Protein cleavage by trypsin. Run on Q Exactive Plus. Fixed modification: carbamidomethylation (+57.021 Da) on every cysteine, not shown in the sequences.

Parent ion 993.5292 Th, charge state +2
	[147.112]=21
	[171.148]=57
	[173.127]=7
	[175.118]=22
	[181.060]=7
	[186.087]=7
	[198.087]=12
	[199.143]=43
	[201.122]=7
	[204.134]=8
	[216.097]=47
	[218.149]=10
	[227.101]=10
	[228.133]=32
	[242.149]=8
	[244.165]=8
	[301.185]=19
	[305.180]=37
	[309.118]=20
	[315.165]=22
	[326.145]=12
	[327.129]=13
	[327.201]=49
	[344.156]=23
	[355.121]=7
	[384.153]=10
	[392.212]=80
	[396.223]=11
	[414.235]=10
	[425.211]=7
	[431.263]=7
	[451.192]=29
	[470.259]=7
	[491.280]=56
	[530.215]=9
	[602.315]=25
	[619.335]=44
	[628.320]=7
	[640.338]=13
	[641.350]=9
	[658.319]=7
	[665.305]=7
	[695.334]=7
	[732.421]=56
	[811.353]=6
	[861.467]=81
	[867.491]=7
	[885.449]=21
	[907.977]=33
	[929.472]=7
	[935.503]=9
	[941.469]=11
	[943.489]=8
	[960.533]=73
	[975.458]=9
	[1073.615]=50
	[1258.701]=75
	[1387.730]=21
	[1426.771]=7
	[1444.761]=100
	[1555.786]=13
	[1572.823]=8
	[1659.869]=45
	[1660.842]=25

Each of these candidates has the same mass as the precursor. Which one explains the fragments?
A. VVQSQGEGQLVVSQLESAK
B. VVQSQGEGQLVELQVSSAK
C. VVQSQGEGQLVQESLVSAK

It's B: VVQSQGEGQLVELQVSSAK. How many b and y ions match? 14 for A, 17 for B and 14 for C.

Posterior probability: 99%
Peak assignments:
- 147.11: y1
- 171.15: a2
- 186.09: int. QG
- 198.09: int. QS-H2O
- 199.14: b2
- 201.12: y2-NH3
- 216.10: int. QS
- 218.15: y2
- 228.13: int. VQ
- 242.15: int. QL
- 305.18: y3
- 315.17: int. VQS
- 326.15: int. QSQ-H2O
- 327.20: b3
- 344.16: int. QSQ
- 392.21: y4
- 396.22: b4-H2O
- 414.24: b4
- 470.26: int. QLVE
- 491.28: y5
- 602.32: y6-NH3
- 619.34: y6
- 732.42: y7
- 861.47: y8
- 885.45: y17-H2O++
- 960.53: y9
- 1073.62: y10
- 1258.70: y12
- 1387.73: y13
- 1444.76: y14
- 1555.79: y15-NH3
- 1572.82: y15